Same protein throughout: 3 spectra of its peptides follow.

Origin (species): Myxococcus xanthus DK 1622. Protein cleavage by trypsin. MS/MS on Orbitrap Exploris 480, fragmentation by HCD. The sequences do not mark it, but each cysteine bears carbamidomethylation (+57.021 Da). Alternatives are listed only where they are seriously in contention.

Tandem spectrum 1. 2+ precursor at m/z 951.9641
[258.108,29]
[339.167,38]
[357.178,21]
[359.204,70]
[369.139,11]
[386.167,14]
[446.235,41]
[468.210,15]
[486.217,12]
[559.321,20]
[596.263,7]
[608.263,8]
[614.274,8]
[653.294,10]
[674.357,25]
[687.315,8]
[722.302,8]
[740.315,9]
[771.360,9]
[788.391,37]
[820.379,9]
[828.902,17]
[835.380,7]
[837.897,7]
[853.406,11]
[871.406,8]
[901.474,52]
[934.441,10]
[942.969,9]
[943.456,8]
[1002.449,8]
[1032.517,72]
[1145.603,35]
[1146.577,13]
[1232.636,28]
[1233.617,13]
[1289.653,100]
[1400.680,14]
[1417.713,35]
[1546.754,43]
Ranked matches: {"EVQEQGSLMLNDLSPSR": "99%"}
Peaks accounted for: 1289.65 y(12), 1032.52 y(9), 359.20 y(3), 901.47 y(8), 1546.75 y(14), 446.24 y(4), 339.17 b(3)-H2O, 788.39 y(7), 1417.71 y(13), 1145.60 y(10), 258.11 QE internal, 1232.64 y(11), 357.18 b(3), 559.32 y(5), 828.90 y(15)-H2O++, 468.21 b(4)-H2O, 386.17 QEQ internal, 1400.68 y(13)-NH3, 486.22 b(4), 853.41 b(8)-H2O, 653.29 b(6)-H2O, 740.32 b(7)-H2O, 942.97 p-H2O++, 771.36 y(7)-NH3, 614.27 b(5), 1002.45 b(9), 871.41 b(8), 943.46 p-NH3++, 596.26 b(5)-H2O

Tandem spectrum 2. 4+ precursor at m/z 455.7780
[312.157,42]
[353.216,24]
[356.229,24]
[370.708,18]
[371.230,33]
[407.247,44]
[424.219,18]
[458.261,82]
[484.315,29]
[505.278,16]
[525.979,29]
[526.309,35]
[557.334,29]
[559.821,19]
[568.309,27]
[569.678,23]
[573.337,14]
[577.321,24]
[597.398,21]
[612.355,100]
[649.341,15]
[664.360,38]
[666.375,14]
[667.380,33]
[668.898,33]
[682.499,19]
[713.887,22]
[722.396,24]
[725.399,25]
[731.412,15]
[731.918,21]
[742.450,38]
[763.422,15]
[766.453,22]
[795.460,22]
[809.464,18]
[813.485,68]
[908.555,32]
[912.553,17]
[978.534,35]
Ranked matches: {"LLEKLPDVVAGKVPDVK": "99%"}
Peaks accounted for: 612.36 y(12)++, 458.26 y(4), 813.49 y(8), 407.25 y(8)++, 312.16 PDV internal, 742.45 y(7), 668.90 y(13)++, 371.23 LEK internal, 908.56 b(8), 557.33 y(5), 484.32 b(4), 356.23 VAGK internal, 569.68 y(16)+++, 597.40 b(5), 912.55 y(9)

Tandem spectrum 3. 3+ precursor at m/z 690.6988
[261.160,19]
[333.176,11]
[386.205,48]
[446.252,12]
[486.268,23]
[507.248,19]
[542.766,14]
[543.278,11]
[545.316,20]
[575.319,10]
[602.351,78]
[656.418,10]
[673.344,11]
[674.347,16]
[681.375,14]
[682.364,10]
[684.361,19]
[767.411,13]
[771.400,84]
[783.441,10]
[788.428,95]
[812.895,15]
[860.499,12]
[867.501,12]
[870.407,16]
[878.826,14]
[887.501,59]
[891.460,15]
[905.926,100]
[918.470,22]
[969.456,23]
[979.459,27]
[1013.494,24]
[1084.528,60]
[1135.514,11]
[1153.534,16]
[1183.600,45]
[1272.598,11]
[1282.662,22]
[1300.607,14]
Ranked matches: {"KDLQQAVDDAVVWGVLDAK": "99%"}
Peaks accounted for: 788.43 y(7), 771.40 y(7)-NH3, 602.35 y(6), 1084.53 b(10), 887.50 y(8), 386.21 y(7)-NH3++, 1183.60 b(11), 1013.49 b(9), 1282.66 b(12), 918.47 b(17)-NH3++, 507.25 b(9)++, 684.36 b(6), 542.77 b(10)++, 333.18 y(3), 783.44 b(7)

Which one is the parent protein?
Uncharacterized protein (MXAN_3953, Q1D5E0).

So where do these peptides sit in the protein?
LLEKLPDVVAGKVPDVK (79-95), KDLQQAVDDAVVWGVLDAK (602-620), EVQEQGSLMLNDLSPSR (702-718).

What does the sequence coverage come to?
53 of its 857 residues (6%).